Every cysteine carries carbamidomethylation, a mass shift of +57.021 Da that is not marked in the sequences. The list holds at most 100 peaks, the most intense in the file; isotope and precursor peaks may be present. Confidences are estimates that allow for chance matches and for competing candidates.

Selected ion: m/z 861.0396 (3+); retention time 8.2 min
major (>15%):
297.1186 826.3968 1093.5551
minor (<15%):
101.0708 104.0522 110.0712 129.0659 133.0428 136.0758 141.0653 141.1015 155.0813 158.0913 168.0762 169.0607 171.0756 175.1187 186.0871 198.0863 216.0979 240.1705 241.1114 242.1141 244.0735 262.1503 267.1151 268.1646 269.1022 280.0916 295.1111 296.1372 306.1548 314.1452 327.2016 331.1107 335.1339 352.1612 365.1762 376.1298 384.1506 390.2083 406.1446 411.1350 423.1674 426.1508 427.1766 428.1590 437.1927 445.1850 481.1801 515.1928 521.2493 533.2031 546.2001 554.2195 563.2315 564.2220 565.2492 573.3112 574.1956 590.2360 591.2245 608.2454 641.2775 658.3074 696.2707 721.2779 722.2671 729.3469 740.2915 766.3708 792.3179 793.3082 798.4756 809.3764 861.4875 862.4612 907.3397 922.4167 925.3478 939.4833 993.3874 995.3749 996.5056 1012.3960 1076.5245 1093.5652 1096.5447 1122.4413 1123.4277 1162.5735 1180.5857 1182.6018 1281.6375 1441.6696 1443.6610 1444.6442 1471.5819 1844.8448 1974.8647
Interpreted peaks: 101.07 -> a1 | 104.05 -> M immonium | 110.07 -> H immonium | 133.04 -> C(cam) immonium | 136.08 -> Y immonium | 155.08 -> PG internal | 158.09 -> a2 | 168.08 -> b2-18 | 169.06 -> b2-17 | 175.12 -> y1 | 186.09 -> b2 | 198.09 -> SQ-18 internal | 216.10 -> SQ internal | 242.11 -> SPG internal | 262.15 -> y2 | 267.12 -> MY-28 internal | 268.16 -> PGI internal | 295.11 -> MY internal | 296.14 -> b3-18 | 297.12 -> b3-17 | 306.15 -> PAH internal | 314.15 -> b3 | 365.18 -> y6^2 | 376.13 -> SQC internal | 390.21 -> y3 | 423.17 -> QMY internal | 426.15 -> MYM internal | 427.18 -> b4-18 | 428.16 -> b4-17 | 437.19 -> PAHM internal | 445.19 -> b4 | 521.25 -> y4 | 573.31 -> PGIPAH internal | 590.24 -> b5-18 | 591.22 -> b5-17 | 608.25 -> b5 | 641.28 -> y5-17 | 658.31 -> y5 | 721.28 -> b6-18 | 722.27 -> b6-17 | 729.35 -> y6 | 792.32 -> b7-18 | 809.38 -> y7-17 | 826.40 -> y7 | 907.34 -> b8-18 | 925.35 -> b8 | 939.48 -> y8 | 996.51 -> y9 | 1076.52 -> y10-17 | 1093.56 -> y10 | 1122.44 -> b10-18 | 1162.57 -> y11-18 | 1180.59 -> y11 | 1281.64 -> y12 | 1441.67 -> y13
Leading candidate: QGQMYMADSQCTSPGIPAHMQSR 0.99
Molecular formula: C104H165N33O36S4
Precursor error: -0.3 ppm
Measured neutral mass: 2580.097 Da
Order not fixed by the main ion series: Q1-G2, M6-D8, S9-Q10

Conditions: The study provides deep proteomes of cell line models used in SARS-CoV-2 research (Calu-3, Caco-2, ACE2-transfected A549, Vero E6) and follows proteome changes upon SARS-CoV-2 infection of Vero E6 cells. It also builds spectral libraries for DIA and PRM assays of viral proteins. Conditions of this sample: material: cells. Enzyme: trypsin. Instrument | Orbitrap Fusion Lumos.